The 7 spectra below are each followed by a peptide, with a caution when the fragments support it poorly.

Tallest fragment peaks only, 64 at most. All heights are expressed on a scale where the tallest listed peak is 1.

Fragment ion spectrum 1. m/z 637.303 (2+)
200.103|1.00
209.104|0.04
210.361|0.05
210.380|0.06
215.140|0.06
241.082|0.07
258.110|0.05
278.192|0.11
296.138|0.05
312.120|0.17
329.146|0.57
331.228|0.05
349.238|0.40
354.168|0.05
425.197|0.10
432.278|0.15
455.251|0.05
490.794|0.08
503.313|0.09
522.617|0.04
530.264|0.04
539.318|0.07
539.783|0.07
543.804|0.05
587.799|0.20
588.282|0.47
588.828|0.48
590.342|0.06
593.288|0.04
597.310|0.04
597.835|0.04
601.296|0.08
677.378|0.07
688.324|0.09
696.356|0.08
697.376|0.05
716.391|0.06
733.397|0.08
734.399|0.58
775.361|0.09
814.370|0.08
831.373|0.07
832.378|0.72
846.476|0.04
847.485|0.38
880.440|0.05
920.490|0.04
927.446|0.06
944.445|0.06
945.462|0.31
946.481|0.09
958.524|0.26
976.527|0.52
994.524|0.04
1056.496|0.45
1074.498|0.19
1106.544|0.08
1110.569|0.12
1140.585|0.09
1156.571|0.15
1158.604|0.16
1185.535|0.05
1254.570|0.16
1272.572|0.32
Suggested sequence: AQELGSSAT[Phospho]PTK[Label:2H(4)]
ID confidence: high, 95%
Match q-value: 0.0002
Ion assignments: b2 200.103 | internal QE 258.110 | b3-NH3 312.120 | b3 329.146 | y3-H2O 331.228 | y3 349.238 | y4-H3PO4 432.278 | y5-H3PO4 503.313 | y6-H3PO4 590.342 | y5 601.296 | y7-H3PO4 677.378 | y6 688.324 | y8-H3PO4 734.399 | y7 775.361 | y8-H2O 814.370 | y8 832.378 | y9-H3PO4 847.485 | y9-H2O 927.446 | y9 945.462 | y10-H3PO4 976.527 | y10-H2O 1056.496 | y10 1074.498 | y11-NH3 1185.535

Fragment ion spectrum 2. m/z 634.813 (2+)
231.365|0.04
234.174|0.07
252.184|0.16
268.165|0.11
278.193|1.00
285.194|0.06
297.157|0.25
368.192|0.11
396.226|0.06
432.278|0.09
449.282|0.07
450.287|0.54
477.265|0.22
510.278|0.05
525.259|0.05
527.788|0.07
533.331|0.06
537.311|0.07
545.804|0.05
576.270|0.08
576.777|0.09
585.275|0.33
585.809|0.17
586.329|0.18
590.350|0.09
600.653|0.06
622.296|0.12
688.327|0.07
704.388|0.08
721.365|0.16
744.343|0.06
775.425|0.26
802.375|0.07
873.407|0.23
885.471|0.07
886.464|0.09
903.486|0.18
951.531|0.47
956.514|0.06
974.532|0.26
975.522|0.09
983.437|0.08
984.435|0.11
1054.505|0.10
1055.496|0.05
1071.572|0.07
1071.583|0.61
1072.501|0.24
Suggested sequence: VPAQANGT[Phospho]PTTK[Label:2H(4)]
ID confidence: very high, 98%
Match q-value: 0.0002
Ion assignments: y2-H2O 234.174 | y2 252.184 | b3 268.165 | internal PAQ 297.157 | internal PAQA 368.192 | b4 396.226 | y4-H2O 432.278 | y4 450.287 | y5-H3PO4 533.331 | y11-H2O^2 576.270 | y11^2 585.275 | y6-H3PO4 590.350 | y6 688.327 | y7-H3PO4 704.388 | b8-H3PO4 721.365 | y8-H3PO4 775.425 | y7 802.375 | y8 873.407 | y9-H3PO4 903.486 | y10-H3PO4 974.532 | y9-H2O 983.437 | y9-NH3 984.435 | y10-H2O 1054.505 | y11-H3PO4 1071.572 | y10 1072.501

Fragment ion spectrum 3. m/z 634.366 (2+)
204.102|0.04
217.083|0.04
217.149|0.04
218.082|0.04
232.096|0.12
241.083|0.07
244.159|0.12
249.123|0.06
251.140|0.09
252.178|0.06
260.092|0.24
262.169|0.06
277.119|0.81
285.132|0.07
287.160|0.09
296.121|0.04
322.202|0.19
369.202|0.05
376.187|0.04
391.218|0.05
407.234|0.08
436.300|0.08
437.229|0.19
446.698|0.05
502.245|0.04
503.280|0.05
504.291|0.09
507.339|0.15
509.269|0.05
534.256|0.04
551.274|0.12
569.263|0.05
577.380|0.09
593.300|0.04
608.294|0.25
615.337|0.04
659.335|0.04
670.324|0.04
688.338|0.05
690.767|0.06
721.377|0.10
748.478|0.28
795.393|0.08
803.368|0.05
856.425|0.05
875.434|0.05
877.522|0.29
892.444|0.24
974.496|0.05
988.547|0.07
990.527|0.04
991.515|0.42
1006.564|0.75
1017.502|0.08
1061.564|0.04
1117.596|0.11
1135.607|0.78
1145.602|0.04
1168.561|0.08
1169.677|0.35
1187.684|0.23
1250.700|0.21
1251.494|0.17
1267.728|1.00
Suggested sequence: K[Label:2H(4)]EEELQAALAR[Label:13C(6)]
ID confidence: very high, 99%
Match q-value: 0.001
Ion assignments: b2-H2O 244.159 | y2 252.178 | b2 262.169 | b3 391.218 | y4 436.300 | b4-H2O 502.245 | y5 507.339 | b5-H2O 615.337 | y7 748.478 | y8 877.522 | y9-H2O 988.547 | y9 1006.564 | y10-H2O 1117.596 | y10 1135.607 | precursor 1267.728

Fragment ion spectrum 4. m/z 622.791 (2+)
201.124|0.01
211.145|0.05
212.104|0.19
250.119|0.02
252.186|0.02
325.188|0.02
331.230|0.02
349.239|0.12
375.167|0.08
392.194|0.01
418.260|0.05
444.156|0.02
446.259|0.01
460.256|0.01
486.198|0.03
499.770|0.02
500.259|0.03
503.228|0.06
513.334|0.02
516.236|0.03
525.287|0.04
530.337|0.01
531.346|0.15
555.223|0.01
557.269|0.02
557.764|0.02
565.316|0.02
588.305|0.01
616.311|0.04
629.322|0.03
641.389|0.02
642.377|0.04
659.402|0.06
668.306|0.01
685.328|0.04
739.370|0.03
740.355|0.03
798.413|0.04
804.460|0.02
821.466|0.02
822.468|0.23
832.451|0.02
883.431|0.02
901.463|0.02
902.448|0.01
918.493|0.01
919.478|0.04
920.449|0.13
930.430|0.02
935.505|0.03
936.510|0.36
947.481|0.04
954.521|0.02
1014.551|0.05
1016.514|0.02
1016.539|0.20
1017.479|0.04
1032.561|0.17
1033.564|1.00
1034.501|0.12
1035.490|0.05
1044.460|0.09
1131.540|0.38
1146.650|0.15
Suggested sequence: no confident match

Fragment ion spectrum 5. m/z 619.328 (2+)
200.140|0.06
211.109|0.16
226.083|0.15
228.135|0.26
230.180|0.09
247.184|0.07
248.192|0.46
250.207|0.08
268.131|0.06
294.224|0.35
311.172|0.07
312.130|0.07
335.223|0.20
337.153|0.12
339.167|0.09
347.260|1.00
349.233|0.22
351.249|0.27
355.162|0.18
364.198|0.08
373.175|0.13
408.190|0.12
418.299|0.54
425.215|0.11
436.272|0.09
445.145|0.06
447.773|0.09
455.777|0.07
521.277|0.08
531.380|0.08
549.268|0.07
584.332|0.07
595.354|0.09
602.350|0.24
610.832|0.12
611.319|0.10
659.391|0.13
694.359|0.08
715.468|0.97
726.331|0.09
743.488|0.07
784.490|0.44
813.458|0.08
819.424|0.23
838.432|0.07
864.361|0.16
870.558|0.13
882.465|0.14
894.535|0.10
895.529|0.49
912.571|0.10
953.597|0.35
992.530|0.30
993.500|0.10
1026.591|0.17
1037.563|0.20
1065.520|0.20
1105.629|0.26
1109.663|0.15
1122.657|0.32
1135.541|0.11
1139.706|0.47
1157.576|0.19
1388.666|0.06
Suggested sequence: LNQS[Phospho]PSLAPVK[Label:2H(4)]
ID confidence: very high, 99%
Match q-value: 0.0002
Ion assignments: a2 200.140 | b2-NH3 211.109 | b2 228.135 | y2 250.207 | b3-NH3 339.167 | y3 347.260 | y7-H2O^2 349.233 | y4 418.299 | b4-H3PO4 425.215 | y5 531.380 | y7 715.468 | y8-H3PO4 784.490 | y8 882.465 | y9-NH3 993.500 | y10-H3PO4 1026.591

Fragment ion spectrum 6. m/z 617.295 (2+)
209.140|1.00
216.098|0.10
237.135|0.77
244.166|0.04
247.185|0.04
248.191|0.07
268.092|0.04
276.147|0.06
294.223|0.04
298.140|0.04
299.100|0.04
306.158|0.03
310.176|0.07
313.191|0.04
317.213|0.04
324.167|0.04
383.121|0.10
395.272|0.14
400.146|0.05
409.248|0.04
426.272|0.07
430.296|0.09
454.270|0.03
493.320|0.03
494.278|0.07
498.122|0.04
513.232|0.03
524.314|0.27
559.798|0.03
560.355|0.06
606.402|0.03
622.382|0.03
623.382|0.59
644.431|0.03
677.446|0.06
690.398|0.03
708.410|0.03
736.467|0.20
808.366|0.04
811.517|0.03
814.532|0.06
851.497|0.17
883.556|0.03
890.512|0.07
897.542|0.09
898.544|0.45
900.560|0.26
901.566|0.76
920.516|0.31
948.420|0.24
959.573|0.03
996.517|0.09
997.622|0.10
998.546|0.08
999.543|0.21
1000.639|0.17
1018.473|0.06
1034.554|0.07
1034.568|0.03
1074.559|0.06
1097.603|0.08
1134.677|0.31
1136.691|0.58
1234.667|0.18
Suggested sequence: TNS[Phospho]DIVETLR[Label:13C(6)]
ID confidence: very high, 98%
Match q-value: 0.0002
Ion assignments: b2 216.098 | y2 294.223 | y3 395.272 | b4-H3PO4 400.146 | b4 498.122 | b5-H3PO4 513.232 | y4 524.314 | y5 623.382 | y6 736.467 | y7 851.497 | y8-H3PO4 920.516 | y9-H3PO4 1034.554

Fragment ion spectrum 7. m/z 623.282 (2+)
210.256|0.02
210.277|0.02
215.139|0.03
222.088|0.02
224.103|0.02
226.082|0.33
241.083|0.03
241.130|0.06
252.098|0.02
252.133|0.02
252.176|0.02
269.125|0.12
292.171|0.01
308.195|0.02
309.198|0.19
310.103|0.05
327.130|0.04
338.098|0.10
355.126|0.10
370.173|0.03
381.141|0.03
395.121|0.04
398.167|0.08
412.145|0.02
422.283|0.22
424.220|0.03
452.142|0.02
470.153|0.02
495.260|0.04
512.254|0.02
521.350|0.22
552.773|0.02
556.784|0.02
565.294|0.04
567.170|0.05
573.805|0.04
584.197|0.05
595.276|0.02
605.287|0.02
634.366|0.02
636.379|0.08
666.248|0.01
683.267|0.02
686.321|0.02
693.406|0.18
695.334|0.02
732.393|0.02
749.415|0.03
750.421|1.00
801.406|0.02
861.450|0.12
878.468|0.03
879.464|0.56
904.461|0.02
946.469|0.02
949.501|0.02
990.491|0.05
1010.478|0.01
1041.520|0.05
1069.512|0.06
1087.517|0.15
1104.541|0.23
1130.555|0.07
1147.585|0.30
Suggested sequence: AS[Phospho]QEGGDVLGAR[Label:13C(6)]
ID confidence: very high, 99%
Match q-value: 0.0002
Ion assignments: y2 252.176 | b3-H3PO4 269.125 | y3-NH3 292.171 | y3 309.198 | b4-H3PO4 398.167 | y4 422.283 | y10-H2O^2 495.260 | y5 521.350 | y6 636.379 | y7 693.406 | y8 750.421 | y9-H2O 861.450 | y9 879.464 | y10-NH3 990.491

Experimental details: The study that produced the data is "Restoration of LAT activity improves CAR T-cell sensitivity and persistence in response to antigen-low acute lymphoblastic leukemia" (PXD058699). The sample under study is from Homo sapiens. SDS/TCEP lysis, SP3 digestion with Lys-C/trypsin, TiO2 then Fe-NTA phosphopeptide enrichment, high-pH C18 fractionation into 12 concatenated fractions; SILAC (light/medium/heavy) analysed on Q Exactive HF-X. The protease here was trypsin. Acquisition was done on Q Exactive HF-X. Fragment peaks have been charge-reduced to 1+ wherever their charge could be determined.